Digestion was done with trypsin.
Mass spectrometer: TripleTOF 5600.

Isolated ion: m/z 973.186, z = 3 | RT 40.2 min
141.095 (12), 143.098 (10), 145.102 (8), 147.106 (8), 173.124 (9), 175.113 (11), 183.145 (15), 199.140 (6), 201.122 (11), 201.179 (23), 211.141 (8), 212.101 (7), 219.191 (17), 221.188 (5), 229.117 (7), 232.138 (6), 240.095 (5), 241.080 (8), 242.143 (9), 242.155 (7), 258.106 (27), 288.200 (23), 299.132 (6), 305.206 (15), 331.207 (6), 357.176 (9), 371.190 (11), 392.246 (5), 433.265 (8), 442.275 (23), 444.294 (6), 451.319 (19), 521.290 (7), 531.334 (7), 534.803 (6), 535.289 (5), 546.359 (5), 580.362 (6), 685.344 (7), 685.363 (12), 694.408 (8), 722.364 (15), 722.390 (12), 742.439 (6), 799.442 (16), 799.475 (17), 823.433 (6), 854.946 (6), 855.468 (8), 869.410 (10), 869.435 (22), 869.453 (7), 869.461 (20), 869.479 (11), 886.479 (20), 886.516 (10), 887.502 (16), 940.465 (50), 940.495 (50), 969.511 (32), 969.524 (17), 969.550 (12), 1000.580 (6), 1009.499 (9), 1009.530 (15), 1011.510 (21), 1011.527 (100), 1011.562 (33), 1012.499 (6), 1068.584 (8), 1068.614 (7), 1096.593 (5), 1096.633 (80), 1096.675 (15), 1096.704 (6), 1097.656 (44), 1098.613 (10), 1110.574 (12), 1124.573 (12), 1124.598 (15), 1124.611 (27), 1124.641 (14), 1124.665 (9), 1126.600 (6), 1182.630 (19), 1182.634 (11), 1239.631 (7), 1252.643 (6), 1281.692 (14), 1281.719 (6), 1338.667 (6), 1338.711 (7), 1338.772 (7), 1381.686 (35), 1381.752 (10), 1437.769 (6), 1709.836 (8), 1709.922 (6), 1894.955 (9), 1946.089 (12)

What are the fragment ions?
{"y1 +K[+304.2054]": 451.319, "y2 +E": 580.362, "y3 +N": 694.408, "y4 +E": 823.433, "y6 +GE": 1009.499, "y7 +T": 1110.574, "y9 +VE": 1338.667, "b1 +[+304.2054]-S": 392.246, "b2 +E": 521.290, "b5 +GSG": 722.364, "b6 +F": 869.435, "b7 +A": 940.465, "b8 +A": 1011.510, "b9 +L": 1124.598, "b10 +Q": 1252.643, "b11 +E": 1381.686, "a9": 1096.593}

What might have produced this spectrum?
[+304.2054]-SEGSGFAALQEVVVETGEENEK[+304.2054]
How sure: confident
Probable co-eluting peptide: [+304.2054]-HAGDLGNVNVGDDGTVSFSISDSQIPLSGPNSIVGR, 4+, precursor 972.26. Ions: y3 331.207, y4 444.294, b4 685.363, y8 799.442, b6 855.468, y9 886.479, b7 969.511, b10 1281.692, b11 1338.711